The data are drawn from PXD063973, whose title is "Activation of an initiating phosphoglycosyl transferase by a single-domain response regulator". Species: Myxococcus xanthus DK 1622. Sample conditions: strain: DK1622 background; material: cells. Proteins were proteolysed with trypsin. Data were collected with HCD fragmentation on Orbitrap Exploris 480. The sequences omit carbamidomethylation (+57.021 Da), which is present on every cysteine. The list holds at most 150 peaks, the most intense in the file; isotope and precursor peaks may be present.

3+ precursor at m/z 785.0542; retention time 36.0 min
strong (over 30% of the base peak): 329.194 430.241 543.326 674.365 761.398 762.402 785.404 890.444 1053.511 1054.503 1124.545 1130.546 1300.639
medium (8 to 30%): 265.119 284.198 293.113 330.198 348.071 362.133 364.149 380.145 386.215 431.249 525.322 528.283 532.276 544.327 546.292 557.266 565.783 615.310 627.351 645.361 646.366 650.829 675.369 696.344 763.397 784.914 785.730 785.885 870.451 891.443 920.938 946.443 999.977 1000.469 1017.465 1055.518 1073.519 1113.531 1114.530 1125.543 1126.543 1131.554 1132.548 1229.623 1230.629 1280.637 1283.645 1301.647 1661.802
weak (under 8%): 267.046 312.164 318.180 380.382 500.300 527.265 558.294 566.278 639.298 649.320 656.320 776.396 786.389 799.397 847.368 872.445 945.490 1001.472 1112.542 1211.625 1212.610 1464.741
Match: LGIFDVGNEQGVAYESMLTPGR
Confidence in the match: 0.99
Modifications: none; Error: -0.5 ppm; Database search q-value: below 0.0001; Protein: Helicase HerA central domain-containing protein (MXAN_4539, Q1D3R6); Protein's organism: Myxococcus xanthus; Observed mass: 2352.141 Da; Order not fixed by the main ion series: L1-I3, F4-D5, G7-Q10, P20-R22
What each peak is: internal-YE-CO at 265.119, b3 at 284.198, internal-YE at 293.113, y3-NH3 at 312.164, internal-GIF at 318.180, y3 at 329.194, y3 13C at 330.198, internal-YES-H2O at 362.133, internal-AYE at 364.149, internal-YES at 380.145, y4 at 430.241, y5-H2O at 525.322, y9^2 at 527.265, b5-H2O at 528.283, y5 at 543.326, y5 13C at 544.327, b5 at 546.292, b6-H2O at 627.351, b6 at 645.361, b6 13C at 646.366, y6 at 674.365, y6 13C at 675.369, y13-NH3^2 at 696.344, y7 at 761.398, y7 13C at 762.402, b8-NH3 at 799.397, y8 at 890.444, y8 13C at 891.443, y9 at 1053.511, b10 at 1073.519, b11-H2O at 1112.542, b11-NH3 at 1113.531, b11-NH3 13C at 1114.530, y10 at 1124.545, y10 13C at 1125.543, y10 13C2 at 1126.543, b11 at 1130.546, b11 13C at 1131.554, b11 13C2 at 1132.548, b12-H2O at 1211.625, b12 at 1229.623, b12 13C at 1230.629, y12 at 1280.637, b13-NH3 at 1283.645, b13 at 1300.639, b13 13C at 1301.647, b16-H2O at 1661.802